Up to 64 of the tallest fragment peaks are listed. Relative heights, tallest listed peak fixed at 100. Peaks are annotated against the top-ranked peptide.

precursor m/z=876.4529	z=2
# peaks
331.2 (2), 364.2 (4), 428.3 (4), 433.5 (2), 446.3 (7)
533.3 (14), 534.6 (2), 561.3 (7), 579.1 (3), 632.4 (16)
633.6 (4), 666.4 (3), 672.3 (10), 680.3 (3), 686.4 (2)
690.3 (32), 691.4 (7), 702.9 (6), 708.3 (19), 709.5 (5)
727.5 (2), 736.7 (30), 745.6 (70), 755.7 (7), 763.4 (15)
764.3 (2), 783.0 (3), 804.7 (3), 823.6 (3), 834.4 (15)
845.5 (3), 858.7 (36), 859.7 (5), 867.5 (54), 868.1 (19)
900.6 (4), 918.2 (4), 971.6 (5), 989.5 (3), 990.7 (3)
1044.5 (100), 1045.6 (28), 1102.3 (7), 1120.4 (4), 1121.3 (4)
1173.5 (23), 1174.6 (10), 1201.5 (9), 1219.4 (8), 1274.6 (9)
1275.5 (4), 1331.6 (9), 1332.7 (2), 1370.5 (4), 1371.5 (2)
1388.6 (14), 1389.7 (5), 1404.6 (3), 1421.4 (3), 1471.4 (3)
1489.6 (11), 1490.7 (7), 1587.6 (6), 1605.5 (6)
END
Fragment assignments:
- y10, 1044.5
- y15++, 745.6
- parent-H2O++, 867.5
- b7-H2O, 690.3
- y10 isotope, 1045.6
- y11, 1173.5
- b7, 708.3
- y6, 632.4
- y7, 763.4
- y8, 834.4
- y5, 533.3
- y14, 1388.6
- y15, 1489.6
- y11 isotope, 1174.6
- y12, 1274.6
- y13, 1331.6
- b12-H2O, 1201.5
- b12, 1219.4
- b6-H2O, 561.3
- b7-H2O isotope, 691.4
- y15 isotope, 1490.7
- y4, 446.3
- b10-H2O, 971.6
- b7 isotope, 709.5
- y14 isotope, 1389.7
- y12 isotope, 1275.5
- y4-H2O, 428.3
- b11, 1120.4
- b3, 364.2
- y6 isotope, 633.6
- a7, 680.3
- y13++, 666.4
- b14-NH3, 1404.6
- b10, 989.5
- y3, 331.2
- y13 isotope, 1332.7
- y7 isotope, 764.3
Best hit: YVTGGTEPIAMVSDLAK
Confidence: 0.99
Theoretical neutral mass: 1750.8811 Da
Intensity explained: 75%
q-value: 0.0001
Precursor neutral mass: 1750.891 Da
Stretches of unproven order: Y1-V2, P8-I9, L15-K17

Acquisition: The study's record names Bathymodiolus thermophilus and Bathymodiolus azoricus. The sample: material: gill tissue. The proteins underwent trypsin digestion. Fragment masses are of low resolution, good to about 0.5 m/z.